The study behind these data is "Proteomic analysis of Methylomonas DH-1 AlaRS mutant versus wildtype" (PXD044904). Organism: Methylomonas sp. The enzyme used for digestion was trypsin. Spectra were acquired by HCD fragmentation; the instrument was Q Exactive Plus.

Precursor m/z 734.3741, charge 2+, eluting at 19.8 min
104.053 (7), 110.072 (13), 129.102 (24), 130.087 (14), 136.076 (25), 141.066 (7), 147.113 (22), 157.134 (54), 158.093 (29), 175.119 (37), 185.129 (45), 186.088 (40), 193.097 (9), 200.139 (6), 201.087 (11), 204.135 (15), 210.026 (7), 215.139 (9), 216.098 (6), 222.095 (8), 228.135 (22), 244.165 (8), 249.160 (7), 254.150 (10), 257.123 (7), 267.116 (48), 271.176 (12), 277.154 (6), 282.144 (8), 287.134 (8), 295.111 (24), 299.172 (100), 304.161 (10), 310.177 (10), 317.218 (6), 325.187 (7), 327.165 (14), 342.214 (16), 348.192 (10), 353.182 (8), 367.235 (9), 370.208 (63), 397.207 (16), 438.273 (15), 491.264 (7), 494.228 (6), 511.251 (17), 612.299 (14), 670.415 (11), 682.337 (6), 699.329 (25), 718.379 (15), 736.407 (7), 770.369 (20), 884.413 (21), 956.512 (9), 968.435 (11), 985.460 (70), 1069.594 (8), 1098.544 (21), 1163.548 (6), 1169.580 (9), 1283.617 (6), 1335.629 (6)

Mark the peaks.
y1 +K 147.113, y2 +Y 310.177, y3 +S 397.207, y4 +N 511.251, y5 +T 612.299, y6 +S 699.329, y7 +A 770.369, y8 +N 884.413, y9 +T 985.460, y10 +I 1098.544, y11 +A 1169.580, y12 +N 1283.617, b2 +AL 185.129, b3 +N 299.172, b4 +A 370.208, y1-H2O 129.102, y1-NH3 130.087, y4-NH3 494.228, y9-NH3 968.435, b3-NH3 282.144, b4-NH3 353.182, a2 157.134, a3 271.176, a4 342.214, int. NA-CO 158.093, int. NA 186.088, int. LN-CO 200.139, int. IT 215.139, int. TN 216.098, int. LN 228.135, int. TNA 287.134, immonium Y 136.076

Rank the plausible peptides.
ALNAITNASTNSYK
How sure: 0.99

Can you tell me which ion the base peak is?
The peak at m/z 299.172 belongs to b3, i.e. the first 3 residues (ALN), charge 1+.

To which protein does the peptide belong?
Glutamine synthetase (glnA, A0A177PDV5, Methylomonas koyamae), residues 308 to 321.

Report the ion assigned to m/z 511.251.
At m/z 511.251 the ion is y4, which denotes the last 4 residues (NSYK), charge 1+.

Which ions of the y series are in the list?
y1, y2, y3, y4, y5, y6, y7, y8, y9, y10, y11 and y12.